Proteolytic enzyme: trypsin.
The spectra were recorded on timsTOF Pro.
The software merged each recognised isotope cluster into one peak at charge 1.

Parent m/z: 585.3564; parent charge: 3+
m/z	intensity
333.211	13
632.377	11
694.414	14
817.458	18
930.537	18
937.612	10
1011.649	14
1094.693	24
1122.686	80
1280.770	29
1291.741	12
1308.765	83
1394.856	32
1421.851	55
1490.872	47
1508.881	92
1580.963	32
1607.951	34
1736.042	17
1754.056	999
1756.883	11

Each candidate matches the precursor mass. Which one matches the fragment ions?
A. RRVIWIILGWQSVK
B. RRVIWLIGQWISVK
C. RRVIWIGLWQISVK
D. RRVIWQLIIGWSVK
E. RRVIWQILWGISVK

B

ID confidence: 99%
Fragment matches: 333.211 is y3, 632.377 is y5, 817.458 is y7, 930.537 is y8, 937.612 is b7, 1122.686 is b9, 1308.765 is b10, 1421.851 is b11, 1508.881 is b12, 1607.951 is b13, 694.414 is b5-NH3, 1291.741 is b10-NH3, 1490.872 is b12-H2O, 1094.693 is a9, 1280.770 is a10, 1754.056 is p